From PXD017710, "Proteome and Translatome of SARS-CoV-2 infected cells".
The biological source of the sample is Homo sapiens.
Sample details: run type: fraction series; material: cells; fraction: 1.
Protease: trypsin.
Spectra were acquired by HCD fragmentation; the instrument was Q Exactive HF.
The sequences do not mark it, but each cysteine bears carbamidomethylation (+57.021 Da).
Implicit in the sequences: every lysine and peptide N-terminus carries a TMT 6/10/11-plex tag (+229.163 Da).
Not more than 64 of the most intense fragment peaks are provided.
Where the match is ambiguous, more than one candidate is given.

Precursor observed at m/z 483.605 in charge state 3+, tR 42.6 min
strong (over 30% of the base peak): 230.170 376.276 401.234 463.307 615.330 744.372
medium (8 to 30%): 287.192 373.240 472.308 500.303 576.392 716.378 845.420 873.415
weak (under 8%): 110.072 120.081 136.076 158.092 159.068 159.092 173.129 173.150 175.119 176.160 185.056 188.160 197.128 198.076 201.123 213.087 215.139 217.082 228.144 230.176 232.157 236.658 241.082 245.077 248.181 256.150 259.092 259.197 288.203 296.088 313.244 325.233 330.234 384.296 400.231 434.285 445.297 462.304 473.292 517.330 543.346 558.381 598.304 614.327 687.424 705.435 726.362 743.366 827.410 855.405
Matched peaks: {"y1": 376.276, "y2": 463.307, "y2^2+": 232.157, "y3": 576.392, "y4": 705.435, "b1": 287.192, "b2": 401.234, "b3": 500.303, "b4": 615.330, "b5": 744.372, "b6": 873.415, "y2-18": 445.297, "y3-18": 558.381, "y4-18": 687.424, "b4-17": 598.304, "b5-18": 726.362, "b6-18": 855.405, "a1": 259.197, "a2": 373.240, "a3": 472.308, "a5": 716.378, "a6": 845.420, "internal-LS-28": 173.129, "internal-LS": 201.123, "internal-DE-28": 217.082, "internal-EE-18": 241.082, "internal-DE": 245.077, "internal-EE": 259.092, "tag ion": 230.170}
ID: GNVDEELSK
Chance of being right: 0.99
Modifications: only the fixed ones; Calculated mass: 1447.7924 Da; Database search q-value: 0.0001; Taxon: Homo sapiens; Residues whose order the peaks leave open: none